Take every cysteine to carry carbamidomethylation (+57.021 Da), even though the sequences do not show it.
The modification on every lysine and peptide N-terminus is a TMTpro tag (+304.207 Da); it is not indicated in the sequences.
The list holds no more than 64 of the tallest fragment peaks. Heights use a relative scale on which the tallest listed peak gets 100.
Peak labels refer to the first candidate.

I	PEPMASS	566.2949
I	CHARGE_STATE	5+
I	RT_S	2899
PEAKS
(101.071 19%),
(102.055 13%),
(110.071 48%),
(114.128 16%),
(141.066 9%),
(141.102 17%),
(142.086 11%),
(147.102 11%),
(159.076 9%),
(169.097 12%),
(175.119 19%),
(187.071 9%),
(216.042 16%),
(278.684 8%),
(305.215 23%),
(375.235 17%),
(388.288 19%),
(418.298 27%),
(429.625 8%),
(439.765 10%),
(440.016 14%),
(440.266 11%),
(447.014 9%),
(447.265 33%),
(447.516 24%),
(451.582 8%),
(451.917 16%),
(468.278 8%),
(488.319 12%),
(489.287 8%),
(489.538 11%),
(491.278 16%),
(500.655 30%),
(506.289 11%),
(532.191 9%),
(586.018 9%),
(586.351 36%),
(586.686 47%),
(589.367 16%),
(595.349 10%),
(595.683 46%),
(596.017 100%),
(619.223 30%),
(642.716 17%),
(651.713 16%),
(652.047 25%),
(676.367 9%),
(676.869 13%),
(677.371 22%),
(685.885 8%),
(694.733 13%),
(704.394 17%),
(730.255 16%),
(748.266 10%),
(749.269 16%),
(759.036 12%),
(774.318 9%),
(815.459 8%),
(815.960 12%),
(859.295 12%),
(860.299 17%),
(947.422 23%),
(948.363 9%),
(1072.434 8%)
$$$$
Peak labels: 175.119 is y1, 532.191 is y3, 619.223 is y4, 748.266 is y5, 418.298 is b1, 676.367 is b9++, 595.349 is b10+++, 730.255 is y5-H2O, 859.295 is y6-NH3, 101.071 is imm. Q, 102.055 is imm. E, 110.071 is imm. H, 216.042 is imm. Y(ph), 305.215 is whole tag, 676.869 is b9++ isotope
Call: IHIDRGPEEKPAQESNY[+79.9663]R (probable)
PTMs: phosphorylation on Y17
Elemental formula: C107[13C]14H194N31[15N]4O40P
Bond coverage: 7 of 17
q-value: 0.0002
Species: Homo sapiens
Order taken from the database: H2-E9, P11-Q13, N16-Y17

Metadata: The sample was sourced from Homo sapiens. The sample: strain: Panc 04.03; material: pancreatic cancer cells. The proteins underwent trypsin digestion. The fragmentation method was HCD, and the measurements were made on Orbitrap Exploris 480.